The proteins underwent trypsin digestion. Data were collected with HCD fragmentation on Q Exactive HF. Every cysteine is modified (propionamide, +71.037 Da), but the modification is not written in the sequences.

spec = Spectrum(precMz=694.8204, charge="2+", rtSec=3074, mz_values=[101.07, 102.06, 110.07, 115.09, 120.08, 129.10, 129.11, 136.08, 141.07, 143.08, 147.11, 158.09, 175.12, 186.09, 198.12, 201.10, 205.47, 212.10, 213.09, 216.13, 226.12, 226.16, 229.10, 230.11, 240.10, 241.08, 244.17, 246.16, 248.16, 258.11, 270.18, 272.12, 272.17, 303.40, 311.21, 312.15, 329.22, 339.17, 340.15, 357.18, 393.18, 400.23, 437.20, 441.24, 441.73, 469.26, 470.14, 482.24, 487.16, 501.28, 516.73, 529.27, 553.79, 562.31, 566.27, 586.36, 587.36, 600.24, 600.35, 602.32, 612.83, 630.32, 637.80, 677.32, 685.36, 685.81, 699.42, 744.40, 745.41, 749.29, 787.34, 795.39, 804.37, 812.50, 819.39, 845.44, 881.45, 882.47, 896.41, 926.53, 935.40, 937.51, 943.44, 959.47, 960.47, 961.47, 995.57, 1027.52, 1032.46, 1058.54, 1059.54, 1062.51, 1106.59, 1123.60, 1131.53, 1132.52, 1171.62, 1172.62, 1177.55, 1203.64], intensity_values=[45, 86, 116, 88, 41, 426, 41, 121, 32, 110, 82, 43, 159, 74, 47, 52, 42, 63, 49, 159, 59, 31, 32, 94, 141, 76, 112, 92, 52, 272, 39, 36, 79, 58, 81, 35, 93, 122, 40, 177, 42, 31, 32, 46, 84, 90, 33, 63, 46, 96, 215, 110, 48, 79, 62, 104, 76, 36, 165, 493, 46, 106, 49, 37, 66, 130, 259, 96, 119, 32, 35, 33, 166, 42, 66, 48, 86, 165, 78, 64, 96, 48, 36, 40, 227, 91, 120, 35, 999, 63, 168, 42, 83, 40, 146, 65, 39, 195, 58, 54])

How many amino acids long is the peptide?
12 residues long.

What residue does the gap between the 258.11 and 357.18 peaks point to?
The step is 99.07; valine (V) has residue mass 99.07 and matches it.

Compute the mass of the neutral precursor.
The value is 1387.626 Da, the product of (m/z − 1.00728) and 2.

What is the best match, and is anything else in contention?
QEVPMCTGPEAR
Match confidence: 0.99

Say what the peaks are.
y9 1032.46
b2 258.11
y9++ 516.73
b3 357.18
y7 804.37
y1 175.12
y10 1131.53
b2-H2O 240.10
precursor-H2O++ 685.81
b3-H2O 339.17
y5 529.27
y6 630.32
y8 935.40
a2 230.11
y2 246.16
Imm-E 102.06
b2-NH3 241.08
y10++ 566.27
a1 101.07
y1-NH3 158.09
Imm-R 129.11
b3-NH3 340.15
y7-NH3 787.34
b4-NH3 437.20

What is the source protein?
Constitutive coactivator of peroxisome proliferator-activated receptor gamma (FAM120B, Q96EK7), residues 411 to 422.

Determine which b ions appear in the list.
b2 and b3.